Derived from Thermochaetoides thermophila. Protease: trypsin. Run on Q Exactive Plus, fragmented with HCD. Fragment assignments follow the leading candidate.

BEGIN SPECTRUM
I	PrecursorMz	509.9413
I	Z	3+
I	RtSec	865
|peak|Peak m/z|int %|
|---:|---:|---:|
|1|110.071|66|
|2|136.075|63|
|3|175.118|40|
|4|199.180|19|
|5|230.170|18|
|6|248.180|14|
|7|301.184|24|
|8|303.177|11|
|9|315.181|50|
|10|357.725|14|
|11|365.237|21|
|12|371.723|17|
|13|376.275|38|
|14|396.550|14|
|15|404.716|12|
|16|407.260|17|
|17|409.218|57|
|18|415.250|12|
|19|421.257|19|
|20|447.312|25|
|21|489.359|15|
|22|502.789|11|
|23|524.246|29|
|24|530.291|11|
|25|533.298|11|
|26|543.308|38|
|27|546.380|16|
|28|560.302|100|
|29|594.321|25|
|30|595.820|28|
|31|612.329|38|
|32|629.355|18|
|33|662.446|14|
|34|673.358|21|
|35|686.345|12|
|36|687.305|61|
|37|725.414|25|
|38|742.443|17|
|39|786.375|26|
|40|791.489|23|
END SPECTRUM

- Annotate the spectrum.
  560.302 b8²⁺ | 136.075 Imm-Y | 687.305 y5 | 409.218 y3 | 315.181 b4²⁺ | 175.118 y1 | 612.329 b4-NH3 | 524.246 y4 | 595.820 b9²⁺ | 786.375 y6 | 725.414 b5-NH3 | 421.257 b6²⁺ | 629.355 b4 | 230.170 tag ion | 371.723 b5²⁺ | 742.443 b5 | 502.789 b7²⁺

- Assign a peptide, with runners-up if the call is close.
  - [TMT6plex]-RGGEIVYDAYR | 0.99

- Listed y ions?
  y1, y3, y4, y5 and y6.